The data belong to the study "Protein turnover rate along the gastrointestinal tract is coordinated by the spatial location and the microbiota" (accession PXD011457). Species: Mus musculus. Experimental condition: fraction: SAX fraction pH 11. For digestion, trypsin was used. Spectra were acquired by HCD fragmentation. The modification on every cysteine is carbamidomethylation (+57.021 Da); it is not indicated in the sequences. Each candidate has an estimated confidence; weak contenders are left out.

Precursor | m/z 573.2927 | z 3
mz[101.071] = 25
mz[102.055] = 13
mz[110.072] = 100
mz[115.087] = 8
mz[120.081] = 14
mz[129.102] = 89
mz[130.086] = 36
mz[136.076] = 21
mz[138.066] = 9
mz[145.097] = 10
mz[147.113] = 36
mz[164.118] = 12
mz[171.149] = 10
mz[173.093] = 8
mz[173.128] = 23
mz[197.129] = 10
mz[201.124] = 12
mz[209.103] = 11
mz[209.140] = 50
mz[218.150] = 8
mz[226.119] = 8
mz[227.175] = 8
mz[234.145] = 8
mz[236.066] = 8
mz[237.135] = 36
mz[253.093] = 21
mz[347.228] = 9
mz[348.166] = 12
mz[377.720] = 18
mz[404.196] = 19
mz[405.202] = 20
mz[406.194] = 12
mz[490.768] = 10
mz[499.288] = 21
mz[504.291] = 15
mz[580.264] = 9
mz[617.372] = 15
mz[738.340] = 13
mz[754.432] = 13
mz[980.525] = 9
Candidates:
- HVESIGDPEHISRNK - 0.90
PTMs: none
Elemental formula: C72H116N24O25
Theoretical neutral mass: 1716.8543 Da
Backbone bonds with an ion: 6 of 14
Organism: Mus musculus
Observed mass: 1716.856 Da
Order taken from the database: H1-V2, E3-D7, P8-E9, S12-N14
Interpreted peaks:
147.113  y1
504.291  y4
617.372  y5
754.432  y6
377.720  y6++
980.525  y8
490.768  y8++
237.135  b2
738.340  b7
129.102  y1-H2O
130.086  y1-NH3
348.166  b3-H2O
209.140  a2
173.128  internal SI-CO
201.124  internal SI
102.055  E immonium
110.072  H immonium